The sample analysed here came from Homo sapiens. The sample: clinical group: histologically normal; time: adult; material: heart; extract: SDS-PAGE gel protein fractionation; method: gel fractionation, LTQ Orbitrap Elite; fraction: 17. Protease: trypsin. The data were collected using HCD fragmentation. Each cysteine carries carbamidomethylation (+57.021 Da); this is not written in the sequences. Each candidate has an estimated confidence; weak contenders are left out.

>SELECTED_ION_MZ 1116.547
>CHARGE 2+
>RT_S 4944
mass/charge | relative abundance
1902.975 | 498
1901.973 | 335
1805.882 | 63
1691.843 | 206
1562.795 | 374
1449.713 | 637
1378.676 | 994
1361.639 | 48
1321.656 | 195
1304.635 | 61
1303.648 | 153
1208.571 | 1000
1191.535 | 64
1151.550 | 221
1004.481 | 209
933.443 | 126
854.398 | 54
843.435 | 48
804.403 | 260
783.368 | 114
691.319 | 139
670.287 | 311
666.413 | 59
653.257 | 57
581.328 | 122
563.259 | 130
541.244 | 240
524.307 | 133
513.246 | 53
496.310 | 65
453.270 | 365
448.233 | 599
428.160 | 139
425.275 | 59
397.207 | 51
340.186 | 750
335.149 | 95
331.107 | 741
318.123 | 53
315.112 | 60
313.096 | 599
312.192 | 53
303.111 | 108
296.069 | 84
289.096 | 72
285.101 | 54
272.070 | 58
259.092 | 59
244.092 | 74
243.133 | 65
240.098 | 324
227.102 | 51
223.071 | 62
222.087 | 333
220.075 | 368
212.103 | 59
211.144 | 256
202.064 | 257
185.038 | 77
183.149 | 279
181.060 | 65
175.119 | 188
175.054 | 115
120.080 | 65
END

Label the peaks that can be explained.
175.119 = y1, 335.149 = y2, 448.233 = y3, 563.259 = y4, 691.319 = y5, 804.403 = y6, 933.443 = y7, 1004.481 = y8, 1151.550 = y9, 1208.571 = y10, 1321.656 = y11, 1378.676 = y12, 1449.713 = y13, 1562.795 = y14, 1691.843 = y15, 1901.973 = y17, 331.107 = b2, 428.160 = b3, 541.244 = b4, 670.287 = b5, 783.368 = b6, 854.398 = b7, 318.123 = y2-17, 1191.535 = y10-17, 1303.648 = y11-18, 1304.635 = y11-17, 1361.639 = y12-17, 313.096 = b2-18, 653.257 = b5-17, 175.054 = a1, 303.111 = a2, 513.246 = a4, 183.149 = internal PL-28, 211.144 = internal PL, 243.133 = internal LE, 244.092 = internal QD, 340.186 = internal PLE, 453.270 = internal PLEL, 524.307 = internal PLELA, 581.328 = internal PLELAG, 120.080 = imm. F, 1902.975 = y17 M+1

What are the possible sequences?
(+42.01)-CQPLELAGLGFAELQDLCR - very high, 99%

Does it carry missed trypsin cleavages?
There are none.